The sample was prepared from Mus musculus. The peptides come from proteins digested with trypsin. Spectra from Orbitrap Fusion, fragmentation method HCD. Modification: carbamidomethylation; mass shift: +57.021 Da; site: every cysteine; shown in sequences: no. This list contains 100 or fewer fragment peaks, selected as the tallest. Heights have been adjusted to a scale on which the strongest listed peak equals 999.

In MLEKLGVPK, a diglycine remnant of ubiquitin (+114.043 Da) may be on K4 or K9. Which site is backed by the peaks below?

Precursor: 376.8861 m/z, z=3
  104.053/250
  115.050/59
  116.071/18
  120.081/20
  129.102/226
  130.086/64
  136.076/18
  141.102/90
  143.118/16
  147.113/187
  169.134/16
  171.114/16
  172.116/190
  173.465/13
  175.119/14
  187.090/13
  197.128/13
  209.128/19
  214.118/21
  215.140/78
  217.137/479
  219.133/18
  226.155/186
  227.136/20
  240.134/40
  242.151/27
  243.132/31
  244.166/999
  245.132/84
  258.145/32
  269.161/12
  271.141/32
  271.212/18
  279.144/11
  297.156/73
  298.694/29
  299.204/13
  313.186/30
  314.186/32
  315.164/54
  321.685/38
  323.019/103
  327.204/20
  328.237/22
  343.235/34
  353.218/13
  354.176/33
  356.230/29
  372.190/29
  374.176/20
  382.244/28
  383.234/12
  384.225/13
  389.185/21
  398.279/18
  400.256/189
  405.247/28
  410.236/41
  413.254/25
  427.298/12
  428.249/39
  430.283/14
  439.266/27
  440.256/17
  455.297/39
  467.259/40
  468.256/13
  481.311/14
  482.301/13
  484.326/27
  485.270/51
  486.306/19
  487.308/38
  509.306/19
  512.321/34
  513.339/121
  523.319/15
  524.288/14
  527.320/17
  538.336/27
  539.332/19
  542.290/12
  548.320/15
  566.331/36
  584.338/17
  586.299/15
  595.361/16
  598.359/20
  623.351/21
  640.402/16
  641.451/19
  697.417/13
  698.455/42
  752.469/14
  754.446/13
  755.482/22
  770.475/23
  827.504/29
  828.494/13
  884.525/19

y1 at 147.113, y2 at 244.166 and y4 at 400.256: consistent with K4, not with K9. The modification is placed on K4, which gives MLEK[GG]LGVPK.

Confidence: 0.99
Annotated peaks: [(104.053, "immonium M"), (129.102, "y1-H2O"), (130.086, "y1-NH3"), (143.118, "int LG-CO"), (147.113, "y1"), (169.134, "int VP-CO"), (171.114, "int LG"), (197.128, "int VP"), (215.140, "int LE-CO"), (217.137, "a2"), (226.155, "y2-H2O"), (227.136, "y2-NH3"), (243.132, "int LE"), (244.166, "y2"), (245.132, "b2"), (328.237, "int K[GG]L-CO"), (343.235, "y3"), (354.176, "int EK[GG]-H2O"), (356.230, "int K[GG]L"), (372.190, "int EK[GG]"), (374.176, "b3"), (382.244, "y4-H2O"), (400.256, "y4"), (413.254, "int K[GG]LG"), (467.259, "int LEK[GG]-H2O"), (485.270, "int LEK[GG]"), (512.321, "int K[GG]LGV"), (513.339, "y5"), (542.290, "int EK[GG]LG"), (598.359, "int LEK[GG]L"), (755.482, "y6"), (884.525, "y7")]